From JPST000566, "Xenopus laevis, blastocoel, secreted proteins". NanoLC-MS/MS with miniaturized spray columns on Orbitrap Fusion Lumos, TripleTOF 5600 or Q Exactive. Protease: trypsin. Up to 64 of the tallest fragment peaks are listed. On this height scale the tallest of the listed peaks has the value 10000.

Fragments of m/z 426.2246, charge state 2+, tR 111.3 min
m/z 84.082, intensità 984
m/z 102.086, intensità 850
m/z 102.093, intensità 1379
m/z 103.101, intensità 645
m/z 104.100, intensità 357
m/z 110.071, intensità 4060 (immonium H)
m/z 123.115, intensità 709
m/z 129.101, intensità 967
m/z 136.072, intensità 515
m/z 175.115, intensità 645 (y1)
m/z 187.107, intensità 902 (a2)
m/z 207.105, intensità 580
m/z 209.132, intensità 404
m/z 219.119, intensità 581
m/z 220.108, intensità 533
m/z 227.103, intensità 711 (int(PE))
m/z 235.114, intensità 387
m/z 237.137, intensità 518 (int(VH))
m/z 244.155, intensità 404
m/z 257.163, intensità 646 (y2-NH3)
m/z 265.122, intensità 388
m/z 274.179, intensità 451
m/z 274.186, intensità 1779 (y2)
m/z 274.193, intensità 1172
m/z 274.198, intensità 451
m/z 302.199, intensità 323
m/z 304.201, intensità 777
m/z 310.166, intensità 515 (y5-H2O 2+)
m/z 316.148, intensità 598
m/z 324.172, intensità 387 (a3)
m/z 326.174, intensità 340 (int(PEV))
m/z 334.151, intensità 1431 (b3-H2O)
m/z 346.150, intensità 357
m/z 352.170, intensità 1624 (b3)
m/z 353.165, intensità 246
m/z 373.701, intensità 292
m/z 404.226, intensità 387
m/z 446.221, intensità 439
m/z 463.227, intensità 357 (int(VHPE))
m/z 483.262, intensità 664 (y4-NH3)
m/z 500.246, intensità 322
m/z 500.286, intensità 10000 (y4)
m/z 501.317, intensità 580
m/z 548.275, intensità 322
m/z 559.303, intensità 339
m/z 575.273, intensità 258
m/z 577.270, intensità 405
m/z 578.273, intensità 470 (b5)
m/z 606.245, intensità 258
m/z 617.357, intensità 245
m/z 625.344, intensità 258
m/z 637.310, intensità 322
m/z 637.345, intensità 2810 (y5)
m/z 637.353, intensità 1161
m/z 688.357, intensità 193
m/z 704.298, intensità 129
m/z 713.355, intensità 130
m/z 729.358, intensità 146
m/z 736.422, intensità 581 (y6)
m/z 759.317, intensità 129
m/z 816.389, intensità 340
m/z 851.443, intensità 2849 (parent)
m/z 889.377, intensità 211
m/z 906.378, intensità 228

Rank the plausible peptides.
- DVHPEVR: 0.99

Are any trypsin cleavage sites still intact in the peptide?
There are none.